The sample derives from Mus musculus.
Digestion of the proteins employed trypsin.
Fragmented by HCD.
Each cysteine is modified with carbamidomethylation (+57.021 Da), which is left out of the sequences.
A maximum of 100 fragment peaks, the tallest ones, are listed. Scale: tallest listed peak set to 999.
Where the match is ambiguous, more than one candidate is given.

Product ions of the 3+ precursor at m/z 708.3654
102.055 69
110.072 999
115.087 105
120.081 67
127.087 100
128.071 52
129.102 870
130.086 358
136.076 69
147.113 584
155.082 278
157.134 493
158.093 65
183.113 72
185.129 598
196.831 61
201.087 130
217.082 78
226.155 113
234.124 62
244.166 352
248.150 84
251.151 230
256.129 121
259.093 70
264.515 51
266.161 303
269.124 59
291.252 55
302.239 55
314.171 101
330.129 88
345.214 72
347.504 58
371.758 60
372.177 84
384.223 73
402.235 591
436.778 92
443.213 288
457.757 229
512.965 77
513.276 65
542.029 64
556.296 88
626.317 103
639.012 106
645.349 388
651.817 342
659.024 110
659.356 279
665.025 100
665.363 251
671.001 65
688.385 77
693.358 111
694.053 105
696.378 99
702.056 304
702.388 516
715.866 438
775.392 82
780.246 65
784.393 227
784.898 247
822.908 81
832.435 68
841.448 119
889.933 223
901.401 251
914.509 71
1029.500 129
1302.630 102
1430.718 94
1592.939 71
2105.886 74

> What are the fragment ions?
147.113 is y1, 345.214 is y3, 402.235 is y4, 914.509 is y9, 457.757 is y9^2+, 1302.630 is y13, 651.817 is y13^2+, 1430.718 is y14, 715.866 is y14^2+, 784.393 is y15^2+, 185.129 is b2, 314.171 is b3, 443.213 is b4, 556.296 is b5, 693.358 is b6, 889.933 is b17^2+, 129.102 is y1-H2O, 130.086 is y1-NH3, 384.223 is y4-H2O, 775.392 is y15-H2O^2+, 157.134 is a2, 665.363 is a6, 127.087 is GP-CO internal, 155.082 is GP internal, 201.087 is AE internal, 217.082 is ES internal, 251.151 is LH internal, 256.129 is GPT internal, 259.093 is EE internal, 266.161 is HK internal, 330.129 is AEE internal, 372.177 is EEL internal, 102.055 is E immonium, 110.072 is H immonium, 784.898 is y15^2+ isotope

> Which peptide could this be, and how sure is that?
- LAEELHKGESDVARADGPTK: 95%
- LAEELHKGESDVARADGTPK: 5%
These differ by one swap of neighbours.